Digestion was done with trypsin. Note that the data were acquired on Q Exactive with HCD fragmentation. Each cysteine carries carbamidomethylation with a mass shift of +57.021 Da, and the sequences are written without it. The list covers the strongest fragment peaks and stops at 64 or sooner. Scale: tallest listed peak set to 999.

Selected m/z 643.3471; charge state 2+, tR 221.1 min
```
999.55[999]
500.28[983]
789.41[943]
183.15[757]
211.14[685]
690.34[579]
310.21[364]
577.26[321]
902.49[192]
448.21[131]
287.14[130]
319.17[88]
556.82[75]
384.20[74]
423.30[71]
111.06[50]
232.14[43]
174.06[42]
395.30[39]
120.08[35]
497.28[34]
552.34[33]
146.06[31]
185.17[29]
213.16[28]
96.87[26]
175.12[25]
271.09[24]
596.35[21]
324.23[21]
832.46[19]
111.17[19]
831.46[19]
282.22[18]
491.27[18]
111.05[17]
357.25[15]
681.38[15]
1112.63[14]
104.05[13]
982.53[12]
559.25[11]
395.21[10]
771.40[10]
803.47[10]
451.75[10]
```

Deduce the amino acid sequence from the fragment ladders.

The precursor appears at m/z 643.3471 with charge 2+; its neutral mass is 1284.680 Da.

y series from the C-terminal end, starting value H2O + H+ (19.018):
y1 175.12: +156.10 = R
y2 232.14: +57.02 = G
y3 319.17: +87.03 = S
y4 448.21: +129.04 = E
y5 577.26: +129.05 = E
y6 690.34: +113.08 = L/I
y7 789.41: +99.07 = V
y8 902.49: +113.08 = L/I
y9 999.55: +97.06 = P
y10 1112.63: +113.08 = L/I
What is left from the last y ion to MH+: 173.06 = M with the terminal +42.01

b ions: N-terminus first, starting mass one proton (1.007):
b1 174.06: +173.05 = M with the terminal +42.01
b2 287.14: +113.08 = L/I
b3 384.20: +97.06 = P
b4 497.28: +113.08 = L/I
b5 596.35: +99.07 = V

This spectrum was matched to (ac)-MIPIVIEESGR, which has a computed mass of 1284.675 Da. These steps cannot tell L from I.

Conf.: very high
Peak assignments: {"104.05": "immonium M", "146.06": "a1", "174.06": "b1", "175.12": "y1", "183.15": "int(IP-28)", "185.17": "int(IV-28)", "211.14": "int(IP)", "213.16": "int(IV)", "232.14": "y2", "287.14": "b2", "310.21": "int(PIV)", "319.17": "y3", "324.23": "int(IPI)", "384.20": "b3", "395.21": "y7^2", "423.30": "int(IPIV)", "448.21": "y4", "451.75": "y8^2", "491.27": "y9-18^2", "497.28": "b4", "500.28": "y9^2", "552.34": "int(PIVIE)", "556.82": "y10^2", "559.25": "y5-18", "577.26": "y5", "596.35": "b5", "681.38": "int(PIVIEE)", "690.34": "y6", "771.40": "y7-18", "789.41": "y7", "902.49": "y8", "999.55": "y9", "1112.63": "y10"}